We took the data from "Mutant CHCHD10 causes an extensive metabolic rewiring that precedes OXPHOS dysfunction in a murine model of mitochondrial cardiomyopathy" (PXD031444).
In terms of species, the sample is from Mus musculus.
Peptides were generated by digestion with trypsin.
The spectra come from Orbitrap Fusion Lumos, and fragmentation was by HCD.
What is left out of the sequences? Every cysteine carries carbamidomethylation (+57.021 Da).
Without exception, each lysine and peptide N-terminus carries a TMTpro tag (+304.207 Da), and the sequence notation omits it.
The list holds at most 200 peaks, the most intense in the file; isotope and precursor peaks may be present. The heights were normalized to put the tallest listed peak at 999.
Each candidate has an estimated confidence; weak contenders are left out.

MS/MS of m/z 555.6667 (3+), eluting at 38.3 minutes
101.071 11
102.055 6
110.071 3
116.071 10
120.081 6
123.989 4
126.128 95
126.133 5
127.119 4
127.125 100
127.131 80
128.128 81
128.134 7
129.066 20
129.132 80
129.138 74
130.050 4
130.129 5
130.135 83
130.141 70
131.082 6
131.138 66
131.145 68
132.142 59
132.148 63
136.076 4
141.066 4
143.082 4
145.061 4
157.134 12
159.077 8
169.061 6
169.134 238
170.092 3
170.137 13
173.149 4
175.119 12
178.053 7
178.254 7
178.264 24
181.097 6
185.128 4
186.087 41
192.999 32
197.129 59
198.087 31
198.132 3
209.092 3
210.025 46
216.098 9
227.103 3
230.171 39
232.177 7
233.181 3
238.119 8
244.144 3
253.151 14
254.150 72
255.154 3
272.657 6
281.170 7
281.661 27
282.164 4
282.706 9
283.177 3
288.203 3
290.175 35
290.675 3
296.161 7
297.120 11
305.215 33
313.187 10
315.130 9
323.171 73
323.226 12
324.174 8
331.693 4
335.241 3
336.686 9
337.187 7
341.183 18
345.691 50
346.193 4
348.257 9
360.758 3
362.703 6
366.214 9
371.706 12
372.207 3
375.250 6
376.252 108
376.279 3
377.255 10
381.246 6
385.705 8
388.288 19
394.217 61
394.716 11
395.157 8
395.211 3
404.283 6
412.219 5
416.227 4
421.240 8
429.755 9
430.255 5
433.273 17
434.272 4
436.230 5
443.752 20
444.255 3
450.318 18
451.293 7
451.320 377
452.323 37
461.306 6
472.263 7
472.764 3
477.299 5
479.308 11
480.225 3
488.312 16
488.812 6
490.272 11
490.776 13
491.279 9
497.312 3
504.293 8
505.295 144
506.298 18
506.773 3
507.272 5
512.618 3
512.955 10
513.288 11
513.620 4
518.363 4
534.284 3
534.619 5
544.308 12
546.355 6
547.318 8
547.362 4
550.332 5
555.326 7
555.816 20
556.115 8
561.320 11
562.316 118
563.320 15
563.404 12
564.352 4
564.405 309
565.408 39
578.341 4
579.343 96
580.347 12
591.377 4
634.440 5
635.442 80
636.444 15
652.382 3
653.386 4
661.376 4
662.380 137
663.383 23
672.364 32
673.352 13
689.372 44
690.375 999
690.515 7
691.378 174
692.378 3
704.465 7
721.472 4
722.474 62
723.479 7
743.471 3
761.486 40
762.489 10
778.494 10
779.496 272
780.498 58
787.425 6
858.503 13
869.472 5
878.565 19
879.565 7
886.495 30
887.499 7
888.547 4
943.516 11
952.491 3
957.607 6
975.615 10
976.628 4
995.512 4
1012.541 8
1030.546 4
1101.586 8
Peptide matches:
#1 AEGQPVGSALK | 99%
Mods: only the fixed ones; Share of listed intensity explained: 80%; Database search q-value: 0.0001; Organism: Mus musculus; Neutral mass: 1663.978 Da; Residues whose order the peaks leave open: none
Peaks accounted for: imm. Q (101.07), imm. E (102.06), tag reporter (126.13), tag reporter (126.13), tag reporter (127.12), tag reporter (127.13), tag reporter (127.13), tag reporter (128.13), tag reporter (128.13), tag reporter (129.13), tag reporter (129.14), tag reporter (130.13), tag reporter (130.14), tag reporter (130.14), internal-SA-CO (131.08), tag reporter (131.14), tag reporter (131.15), tag reporter (132.14), tag reporter (132.15), internal-SA-H2O (141.07), internal-GS (145.06), internal-AL-CO (157.13), internal-SA (159.08), internal-PV-CO (169.13), internal-PV-CO iso1 (170.14), internal-AL (185.13), internal-GQ (186.09), internal-PV (197.13), internal-GSA-H2O (198.09), internal-PV iso1 (198.13), internal-GSA (216.10), internal-PVG (254.15), internal-PVG iso1 (255.15), y2++ (282.71), internal-EGQ-H2O (297.12), tag ion (305.22), internal-EGQ (315.13), internal-PVGS (341.18), a1 (348.26), b1 (376.25), b1 iso1 (377.26), y5-H2O++ (381.25), internal-PVGSA (412.22), y1 (451.32), y1 iso1 (452.32), a2 (477.30), y7-H2O++ (479.31), y7++ (488.31), y7++ iso1 (488.81), b2 (505.30), b2 iso1 (506.30), b3-H2O (544.31), b3 (562.32), b3 iso1 (563.32), y2 (564.41), y2 iso1 (565.41), y3 (635.44), y3 iso1 (636.44), a4 (662.38), a4 iso1 (663.38), b4-H2O (672.36), b4-NH3 (673.35), b4 (690.38), b4 iso1 (691.38), b4 iso2 (692.38), y4-H2O (704.47), y4 (722.47), y4 iso1 (723.48), y5-H2O (761.49), y5-H2O iso1 (762.49), y5 (779.50), y5 iso1 (780.50), b5 (787.43), a6 (858.50), b6-NH3 (869.47), y6 (878.57), y6 iso1 (879.57), b6 (886.50), b6 iso1 (887.50), b7 (943.52), y7-H2O (957.61), y7 (975.62), b8-H2O (1012.54), b8 (1030.55), b9 (1101.59)